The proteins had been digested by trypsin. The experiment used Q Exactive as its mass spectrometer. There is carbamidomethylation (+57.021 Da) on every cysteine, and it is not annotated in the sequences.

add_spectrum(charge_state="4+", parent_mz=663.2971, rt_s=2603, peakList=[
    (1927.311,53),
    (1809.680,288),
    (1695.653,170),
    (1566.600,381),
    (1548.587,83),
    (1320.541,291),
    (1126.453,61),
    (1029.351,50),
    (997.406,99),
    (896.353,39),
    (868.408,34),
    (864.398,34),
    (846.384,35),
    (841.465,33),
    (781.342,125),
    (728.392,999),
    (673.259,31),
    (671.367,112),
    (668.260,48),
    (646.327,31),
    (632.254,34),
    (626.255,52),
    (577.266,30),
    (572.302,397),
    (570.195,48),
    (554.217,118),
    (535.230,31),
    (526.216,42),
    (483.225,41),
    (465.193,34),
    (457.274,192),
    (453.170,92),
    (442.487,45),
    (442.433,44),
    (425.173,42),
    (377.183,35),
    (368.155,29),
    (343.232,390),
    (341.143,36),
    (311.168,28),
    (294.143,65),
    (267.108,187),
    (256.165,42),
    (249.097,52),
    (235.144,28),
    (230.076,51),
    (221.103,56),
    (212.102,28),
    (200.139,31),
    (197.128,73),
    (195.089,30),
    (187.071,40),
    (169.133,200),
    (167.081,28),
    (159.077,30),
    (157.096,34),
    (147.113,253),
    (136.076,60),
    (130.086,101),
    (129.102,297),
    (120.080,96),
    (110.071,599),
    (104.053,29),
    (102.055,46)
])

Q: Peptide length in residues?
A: 24 residues long.

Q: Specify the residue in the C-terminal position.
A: Lysine, i.e. K.

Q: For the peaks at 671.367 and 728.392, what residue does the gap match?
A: Gap 57.025: glycine (G), residue mass 57.021.

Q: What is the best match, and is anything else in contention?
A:
#1 ADEHTNLTDEHGMDENIGVDNPVK: 99%

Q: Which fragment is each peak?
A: y1 (147.113), y3 (343.232), y4 (457.274), y5 (572.302), y6 (671.367), y7 (728.392), y8 (841.465), b2 (187.071), b4 (453.170), b5 (554.217), b6 (668.260), b7 (781.342), b9 (997.406), b10 (1126.453), b11^2 (632.254), b12 (1320.541), b14 (1566.600), b15 (1695.653), b16 (1809.680), y1-18 (129.102), y1-17 (130.086), b8-18 (864.398), b14-18 (1548.587), b16-18^2 (896.353), a2 (159.077), a4 (425.173), internal GV (157.096), internal PV-28 (169.133), internal PV (197.128), internal NP (212.102), internal DN (230.076), internal EH-18 (249.097), internal EH (267.108), internal NPV (311.168), internal EHT (368.155), imm E (102.055), imm M (104.053), imm H (110.071)

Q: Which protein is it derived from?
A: Flagellar protein FliL (HMPREF9195_01567, A0AA87NLV5, Treponema medium), residues 2 to 25.